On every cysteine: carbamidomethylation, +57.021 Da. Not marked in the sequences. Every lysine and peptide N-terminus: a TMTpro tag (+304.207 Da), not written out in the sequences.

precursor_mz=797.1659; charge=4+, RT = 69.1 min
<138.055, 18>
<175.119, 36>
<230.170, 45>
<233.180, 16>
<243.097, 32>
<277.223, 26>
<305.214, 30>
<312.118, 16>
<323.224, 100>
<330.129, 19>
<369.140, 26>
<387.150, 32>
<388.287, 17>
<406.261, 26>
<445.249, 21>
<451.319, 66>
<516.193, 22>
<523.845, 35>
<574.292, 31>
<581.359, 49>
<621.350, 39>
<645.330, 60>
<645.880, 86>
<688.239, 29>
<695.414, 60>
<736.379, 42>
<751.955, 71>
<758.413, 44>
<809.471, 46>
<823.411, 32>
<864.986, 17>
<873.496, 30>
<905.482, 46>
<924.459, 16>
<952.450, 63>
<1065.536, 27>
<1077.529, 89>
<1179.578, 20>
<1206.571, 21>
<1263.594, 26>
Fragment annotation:
m/z 451.319: y1
m/z 523.845: y3++
m/z 581.359: y4++
m/z 645.880: y5++
m/z 695.414: y6++
m/z 751.955: y7++
m/z 809.471: y8++
m/z 873.496: y9++
m/z 406.261: b1
m/z 621.350: b3
m/z 736.379: b4
m/z 823.411: b5
m/z 952.450: b6
m/z 1065.536: b7
m/z 1179.578: b8
m/z 864.986: y9-NH3++
m/z 924.459: a6
m/z 305.214: whole tag
Proposed peptide: TSQN[Deamidated]SELNNM[Oxidation]QDLVEDYKK
Confidence: high, 95%
Chemical formula: C117[13C]21H224N28[15N]6O48S | Theoretical neutral mass: 3184.6380 Da | Error: -1.1 ppm | Share of listed intensity explained: 49% | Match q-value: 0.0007 | From protein: Keratin, type II cytoskeletal 2 epidermal (KRT2, P35908) | Protein positions: 248-266 | Species: Homo sapiens | Order not shown by the fragments: S2-Q3, N9-M10, Y17-K18

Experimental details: This sample is of Homo sapiens origin. Digestion protease: trypsin. These are HCD spectra acquired on Orbitrap Exploris 480.